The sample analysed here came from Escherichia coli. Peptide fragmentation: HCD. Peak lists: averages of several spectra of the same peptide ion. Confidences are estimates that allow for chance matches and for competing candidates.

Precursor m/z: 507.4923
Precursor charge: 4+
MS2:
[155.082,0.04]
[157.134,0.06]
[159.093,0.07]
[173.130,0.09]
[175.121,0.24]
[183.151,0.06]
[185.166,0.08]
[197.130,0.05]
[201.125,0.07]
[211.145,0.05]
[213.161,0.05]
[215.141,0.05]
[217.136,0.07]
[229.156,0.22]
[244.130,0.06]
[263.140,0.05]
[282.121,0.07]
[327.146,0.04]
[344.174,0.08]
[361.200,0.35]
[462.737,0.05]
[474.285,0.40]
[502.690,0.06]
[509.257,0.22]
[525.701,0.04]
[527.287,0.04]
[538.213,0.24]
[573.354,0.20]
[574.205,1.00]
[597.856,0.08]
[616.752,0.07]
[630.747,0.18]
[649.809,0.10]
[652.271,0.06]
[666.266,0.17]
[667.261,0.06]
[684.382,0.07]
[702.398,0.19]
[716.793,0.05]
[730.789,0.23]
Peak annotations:
mz,ion
159.093,immonium W
175.121,y1
282.121,b3
344.174,y2-NH3
361.200,y2
474.285,y3
573.354,y4
684.382,y5-H2O
702.398,y5
Leading candidate: SGHPGAPM[Oxidation]GM[Oxidation]ADIAEVLWR, fairly high, 85%
Calculated monoisotopic mass: 2025.9401 Da; Bond coverage: 6 of 18; Source protein: Transketolase 1 (tktA, P27302); Protein's organism: Escherichia coli; Order taken from the database: S1-H3, P4-A14